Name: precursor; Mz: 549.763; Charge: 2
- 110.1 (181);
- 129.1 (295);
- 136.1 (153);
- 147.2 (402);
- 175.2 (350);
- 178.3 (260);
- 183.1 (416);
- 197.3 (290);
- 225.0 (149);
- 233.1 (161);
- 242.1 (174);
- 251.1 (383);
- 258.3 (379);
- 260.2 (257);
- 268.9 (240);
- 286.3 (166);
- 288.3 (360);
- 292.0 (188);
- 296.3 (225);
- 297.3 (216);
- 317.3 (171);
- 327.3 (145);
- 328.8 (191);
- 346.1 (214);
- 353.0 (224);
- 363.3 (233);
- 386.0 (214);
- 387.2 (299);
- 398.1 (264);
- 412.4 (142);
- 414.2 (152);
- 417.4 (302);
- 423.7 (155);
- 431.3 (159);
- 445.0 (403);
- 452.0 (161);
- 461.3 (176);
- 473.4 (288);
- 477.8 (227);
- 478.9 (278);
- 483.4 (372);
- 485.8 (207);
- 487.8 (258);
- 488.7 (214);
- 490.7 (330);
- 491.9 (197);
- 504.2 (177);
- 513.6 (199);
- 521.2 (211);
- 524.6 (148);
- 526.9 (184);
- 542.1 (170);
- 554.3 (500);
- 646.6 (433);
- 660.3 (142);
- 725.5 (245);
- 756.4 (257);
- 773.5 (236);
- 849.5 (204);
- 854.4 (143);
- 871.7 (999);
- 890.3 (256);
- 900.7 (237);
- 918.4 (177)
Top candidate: GAVDSDHELR 99%
PTMs: none
Calculated mass: 1097.5102 Da
Bonds covered: 7 of 9
Taxon: Deinococcus radiodurans
Marked peaks:
871.7,y7
554.3,y4
288.3,y2
175.2,y1
417.4,y3
129.1,b2
756.4,y6
110.1,Imm-H
412.4,b5-H2O

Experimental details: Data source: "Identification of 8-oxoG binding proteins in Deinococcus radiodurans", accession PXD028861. The origin of the sample is Deinococcus radiodurans R1 = ATCC 13939 = DSM 20539. Sample details: strain: R1 (ATCC 13939); material: whole-cell lysate; genotype: wild type; treatment: 8-oxoG-modified RNA bait; medium: TGY; time: harvested at OD600 0.8; extract: RNA affinity pull-down eluate. For digestion, trypsin was used. Acquired with HCD fragmentation. Fragments were measured at unit resolution, so match them within 0.5 m/z.